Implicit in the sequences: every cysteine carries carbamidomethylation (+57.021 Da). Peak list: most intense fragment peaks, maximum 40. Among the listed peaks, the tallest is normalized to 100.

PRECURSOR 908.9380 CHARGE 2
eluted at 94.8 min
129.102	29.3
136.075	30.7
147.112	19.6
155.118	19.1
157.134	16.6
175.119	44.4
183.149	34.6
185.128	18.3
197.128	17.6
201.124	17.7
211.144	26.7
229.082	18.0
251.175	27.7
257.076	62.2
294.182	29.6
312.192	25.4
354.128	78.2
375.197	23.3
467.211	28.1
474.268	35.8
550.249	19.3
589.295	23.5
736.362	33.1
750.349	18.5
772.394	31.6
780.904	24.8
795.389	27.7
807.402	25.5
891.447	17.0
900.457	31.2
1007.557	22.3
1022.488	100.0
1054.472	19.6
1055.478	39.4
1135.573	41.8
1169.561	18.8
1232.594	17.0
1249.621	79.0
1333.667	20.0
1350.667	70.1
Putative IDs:
  [Delta:H(2)C(2)]-DDPLTNLNTAFDVAER 0.85
Modified residues: an acetaldehyde adduct on the N-terminus
Calculated mass: 1815.8639 Da
Precursor mass error: -1.4 ppm
Intensity explained: 70%
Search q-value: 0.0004
Taxon: Mus musculus
Order not shown by the fragments: D1-D2, N8-T9, A14-E15
Fragment annotation: 175.119 (y1); 183.149 (internal-PL-CO); 211.144 (internal-PL); 229.082 (a2); 257.076 (b2); 294.182 (internal-PLT-H2O); 312.192 (internal-PLT); 354.128 (b3); 375.197 (y3); 467.211 (b4); 474.268 (y4); 550.249 (b5-H2O); 589.295 (y5); 736.362 (y6); 772.394 (y14-NH3^2); 780.904 (y14^2); 795.389 (b7); 807.402 (y7); 1022.488 (y9); 1135.573 (y10); 1232.594 (y11-NH3); 1249.621 (y11); 1350.667 (y12)

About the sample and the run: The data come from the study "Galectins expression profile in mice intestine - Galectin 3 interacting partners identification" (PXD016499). Material from Mus musculus was analysed. Experimental condition: strain: C57BL/6; material: jejunum enterocytes. Proteins were subjected to digestion with trypsin. Fragment ions were generated by HCD.